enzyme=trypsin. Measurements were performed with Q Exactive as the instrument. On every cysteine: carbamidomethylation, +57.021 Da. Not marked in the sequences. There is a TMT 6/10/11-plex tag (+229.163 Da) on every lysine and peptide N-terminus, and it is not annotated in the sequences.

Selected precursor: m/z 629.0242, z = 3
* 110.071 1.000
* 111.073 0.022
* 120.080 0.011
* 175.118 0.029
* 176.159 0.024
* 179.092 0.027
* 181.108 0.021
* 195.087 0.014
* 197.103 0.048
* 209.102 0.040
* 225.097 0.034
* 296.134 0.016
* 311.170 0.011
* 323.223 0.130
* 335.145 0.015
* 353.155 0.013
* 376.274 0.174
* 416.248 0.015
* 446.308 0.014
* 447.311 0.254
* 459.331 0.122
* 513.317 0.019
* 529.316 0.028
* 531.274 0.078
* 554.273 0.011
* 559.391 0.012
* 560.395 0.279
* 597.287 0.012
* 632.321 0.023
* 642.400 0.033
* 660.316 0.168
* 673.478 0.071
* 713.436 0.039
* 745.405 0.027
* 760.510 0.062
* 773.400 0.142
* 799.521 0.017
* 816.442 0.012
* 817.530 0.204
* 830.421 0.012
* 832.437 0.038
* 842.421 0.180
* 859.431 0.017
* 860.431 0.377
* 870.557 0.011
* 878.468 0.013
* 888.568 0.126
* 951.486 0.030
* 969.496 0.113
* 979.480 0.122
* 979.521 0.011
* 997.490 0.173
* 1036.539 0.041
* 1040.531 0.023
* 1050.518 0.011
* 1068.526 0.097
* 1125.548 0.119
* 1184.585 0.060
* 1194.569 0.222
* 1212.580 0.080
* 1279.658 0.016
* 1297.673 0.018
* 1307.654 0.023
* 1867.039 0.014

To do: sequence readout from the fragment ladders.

Neutral precursor mass: 1884.051 Da, from m/z 629.0242 at charge 3+.

Start at 19.018 (water plus a proton) and follow the y series from the C-terminus:
y1 376.274: +357.256 = K(+229.16)
y2 447.311: +71.037 = A
y3 560.395: +113.084 = L/I
y4 673.478: +113.083 = L/I
y5 760.510: +87.032 = S
y6 817.530: +57.020 = G
y7 888.568: +71.038 = A
Gap between the last y ion and the whole peptide (MH+): 996.49 = a gap, not read here

b series (read from the N-terminus; start 1.007, a proton):
b1 416.248: +415.241 = W with the terminal +229.16
b2 531.274: +115.026 = D
b3 660.316: +129.042 = E
b4 773.400: +113.084 = L/I
b5 860.431: +87.031 = S
b6 997.490: +137.059 = H
b7 1068.526: +71.036 = A
b8 1125.548: +57.022 = G
b9 1212.580: +87.032 = S

With a calculated mass of 1884.051 Da, WDEISHAGSILAK is the matched peptide. Caveat: nothing in these steps tells L from I.

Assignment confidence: confident
Peak identities: 110.071: Imm-H | 111.073: Imm-H iso1 | 181.108: int HA-CO | 197.103: int SH-CO | 209.102: int HA | 225.097: int SH | 296.134: int SHA | 353.155: int SHAG | 376.274: y1 | 416.248: b1 | 447.311: y2 | 513.317: y8++ | 531.274: b2 | 554.273: b8-H2O++ | 560.395: y3 | 632.321: a3 | 660.316: b3 | 673.478: y4 | 745.405: a4 | 760.510: y5 | 773.400: b4 | 799.521: y6-H2O | 817.530: y6 | 832.437: a5 | 842.421: b5-H2O | 860.431: b5 | 870.557: y7-H2O | 888.568: y7 | 969.496: a6 | 979.480: b6-H2O | 997.490: b6 | 1040.531: a7 | 1050.518: b7-H2O | 1068.526: b7 | 1125.548: b8 | 1184.585: a9 | 1194.569: b9-H2O | 1212.580: b9 | 1307.654: b10-H2O